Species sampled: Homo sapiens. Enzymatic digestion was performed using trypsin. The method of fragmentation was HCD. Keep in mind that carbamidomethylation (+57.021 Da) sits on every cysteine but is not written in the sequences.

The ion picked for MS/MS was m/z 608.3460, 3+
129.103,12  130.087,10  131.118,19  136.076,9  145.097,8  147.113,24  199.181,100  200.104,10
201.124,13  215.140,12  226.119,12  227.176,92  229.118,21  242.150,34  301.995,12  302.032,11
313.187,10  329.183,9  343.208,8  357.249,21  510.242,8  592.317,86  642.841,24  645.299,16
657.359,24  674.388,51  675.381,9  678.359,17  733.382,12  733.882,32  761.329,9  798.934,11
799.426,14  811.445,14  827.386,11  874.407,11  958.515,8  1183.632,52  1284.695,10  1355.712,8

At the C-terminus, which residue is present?
Lysine (K).

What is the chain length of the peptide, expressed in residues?
Number of residues: 16.

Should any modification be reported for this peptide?
Negative.

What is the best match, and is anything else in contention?
LLLQATPQFHPGYPLK (99%)

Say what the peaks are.
147.113 y1 | 357.249 y3 | 674.388 y6 | 811.445 y7 | 958.515 y8 | 1183.632 y10 | 592.317 y10 2+ | 642.841 y11 2+ | 1355.712 y12 | 678.359 y12 2+ | 798.934 y14 2+ | 227.176 b2 | 129.103 y1-H2O | 130.087 y1-NH3 | 657.359 y6-NH3 | 329.183 y6-NH3 2+ | 733.382 y13-H2O 2+ | 199.181 a2 | 200.104 int. QA | 226.119 int. PQ | 242.150 int. LQ | 313.187 int. LQA | 136.076 Imm-Y

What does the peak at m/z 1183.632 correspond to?
m/z 1183.632 is y10: the last 10 residues (PQFHPGYPLK), charge 1+.

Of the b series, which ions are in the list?
b2.